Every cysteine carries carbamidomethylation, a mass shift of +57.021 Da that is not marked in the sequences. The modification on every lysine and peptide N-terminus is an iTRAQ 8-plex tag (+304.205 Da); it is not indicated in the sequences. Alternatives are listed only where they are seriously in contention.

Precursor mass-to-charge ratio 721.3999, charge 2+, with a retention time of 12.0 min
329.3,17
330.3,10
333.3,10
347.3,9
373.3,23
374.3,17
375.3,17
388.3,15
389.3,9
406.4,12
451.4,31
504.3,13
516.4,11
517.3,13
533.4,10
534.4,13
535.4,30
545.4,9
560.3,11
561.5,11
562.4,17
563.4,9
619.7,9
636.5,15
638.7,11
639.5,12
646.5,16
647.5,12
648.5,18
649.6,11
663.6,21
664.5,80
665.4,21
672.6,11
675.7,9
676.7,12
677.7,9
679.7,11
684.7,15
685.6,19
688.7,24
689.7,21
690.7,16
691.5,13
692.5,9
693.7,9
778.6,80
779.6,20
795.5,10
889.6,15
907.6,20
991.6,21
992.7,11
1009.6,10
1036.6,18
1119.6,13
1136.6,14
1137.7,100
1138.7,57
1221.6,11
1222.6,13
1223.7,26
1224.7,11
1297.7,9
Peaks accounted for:
  406.4 b1
  451.4 y1
  517.3 b2-18
  535.4 b2
  562.4 y2-18
  636.5 a3
  646.5 b3-18
  664.5 b3
  665.4 b3 M+1
  778.6 y4
  779.6 y4 M+1
  889.6 y5-18
  907.6 y5
  991.6 b6
  992.7 b6 M+1
  1036.6 y6
Best candidate: TEEPTEK, probability 90%
Mods: only the fixed ones | Elemental formula: C48[13C]14H104N14[15N]2O22 | Precursor mass error: -4.8 ppm | Intensity explained: 35% | Cleavages seen: 4 of 6 | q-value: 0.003 | From protein: Unconventional myosin-Va (Myo5a, Q9QYF3) | Location: 1140-1146 | Residues the ladder does not order: P4-E6

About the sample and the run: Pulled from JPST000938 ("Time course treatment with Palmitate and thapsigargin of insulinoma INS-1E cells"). Sample organism: Rattus rattus. Sample conditions: material: INS-1E insulinoma cells; strain: INS-1E. Enzyme used for proteolysis: trypsin. Spectra were recorded on LTQ Orbitrap Velos using CID fragmentation. Expect fragment mass errors of up to 0.5 m/z.